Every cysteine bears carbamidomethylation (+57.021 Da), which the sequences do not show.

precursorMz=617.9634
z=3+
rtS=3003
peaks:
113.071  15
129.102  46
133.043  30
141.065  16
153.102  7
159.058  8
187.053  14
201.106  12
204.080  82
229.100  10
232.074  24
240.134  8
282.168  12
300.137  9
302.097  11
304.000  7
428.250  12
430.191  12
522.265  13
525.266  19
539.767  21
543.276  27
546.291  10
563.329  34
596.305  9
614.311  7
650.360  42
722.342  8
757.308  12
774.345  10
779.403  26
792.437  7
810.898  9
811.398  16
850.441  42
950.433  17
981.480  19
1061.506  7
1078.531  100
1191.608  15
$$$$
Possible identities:
  CAN(+0.98)GEKLPMAESPYRK [very likely]
PTMs: deamidation on N3
Formula: C78H126N22O26S2
Calculated monoisotopic mass: 1850.8655 Da
Precursor mass error: +1.5 ppm
Bond coverage: 8 of 15
Protein match: Carbon starvation protein A (cstA, A0AAI8QGU2)
Location: 691-706
Species: Helicobacter cinaedi
Precursor neutral mass: 1850.868 Da
Peak annotations: 129.102 -> y1-H2O; 133.043 -> a1; 201.106 -> internal-PM-CO; 204.080 -> a2; 229.100 -> internal-PM; 232.074 -> b2; 282.168 -> y4^2; 300.137 -> internal-PMA; 302.097 -> internal-N(+0.98)GE; 428.250 -> internal-GEKL; 430.191 -> internal-N(+0.98)GEK; 539.767 -> y9^2; 563.329 -> y4; 650.360 -> y5; 774.345 -> b7; 779.403 -> y6; 810.898 -> y14^2; 811.398 -> y14^2+i; 850.441 -> y7; 981.480 -> y8; 1061.506 -> y9-NH3; 1078.531 -> y9; 1191.608 -> y10

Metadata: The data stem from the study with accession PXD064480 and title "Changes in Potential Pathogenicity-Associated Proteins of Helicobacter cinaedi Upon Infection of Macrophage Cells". The sample analysed here came from Helicobacter cinaedi CCUG 18818 = ATCC BAA-847. Conditions of this sample: strain: ATCC BAA-847. Peptides were generated by digestion with trypsin. Note that the instrument was Q Exactive HF.